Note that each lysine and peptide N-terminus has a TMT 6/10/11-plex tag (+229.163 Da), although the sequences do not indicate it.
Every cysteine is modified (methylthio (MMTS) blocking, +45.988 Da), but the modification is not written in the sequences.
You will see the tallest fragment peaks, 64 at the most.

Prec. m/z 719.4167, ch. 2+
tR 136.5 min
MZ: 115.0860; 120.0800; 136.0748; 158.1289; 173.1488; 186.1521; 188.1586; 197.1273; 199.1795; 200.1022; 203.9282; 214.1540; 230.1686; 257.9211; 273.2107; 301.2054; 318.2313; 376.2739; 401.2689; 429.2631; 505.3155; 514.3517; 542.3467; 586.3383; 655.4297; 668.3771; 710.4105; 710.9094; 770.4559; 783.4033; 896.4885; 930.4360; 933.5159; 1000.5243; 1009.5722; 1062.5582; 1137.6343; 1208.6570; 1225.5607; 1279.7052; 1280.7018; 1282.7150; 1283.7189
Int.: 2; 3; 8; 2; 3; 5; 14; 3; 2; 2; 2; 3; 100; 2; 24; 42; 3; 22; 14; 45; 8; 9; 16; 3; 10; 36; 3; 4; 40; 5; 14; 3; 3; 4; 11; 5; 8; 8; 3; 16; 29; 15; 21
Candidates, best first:
* AQLLDYEK, 0.99
PTMs: only the fixed ones | Elemental formula: C60[13C]8H110N12[15N]2O19 | Theoretical neutral mass: 1436.8281 Da | Precursor mass error: -6.4 ppm | Cleavages seen: 7 of 7 | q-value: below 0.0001 | From protein: Glutamyl aminopeptidase (Enpep, P50123) | Location: 659-666 | Residues whose order the peaks leave open: none
Peaks accounted for:
y(1) +K 376.27
y(2) +E 505.32
y(3) +Y 668.38
y(4) +D 783.40
y(5) +L 896.49
y(6) +L 1009.57
y(7) +Q 1137.63
b(1) +A 301.21
b(2) +Q 429.26
b(3) +L 542.35
b(4) +L 655.43
b(5) +D 770.46
b(6) +Y 933.52
b(7) +E 1062.56
a(1) 273.21
a(2) 401.27
a(3) 514.35
precursor-18(2+) 710.41
precursor-17(2+) 710.91
Imm-Y 136.07
whole tag 230.17

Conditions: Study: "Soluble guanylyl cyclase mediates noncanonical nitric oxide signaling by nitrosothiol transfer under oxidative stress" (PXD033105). Species in the dataset: Mus musculus and Rattus norvegicus. Proteolysis: trypsin. For these measurements the instrument was Q Exactive HF.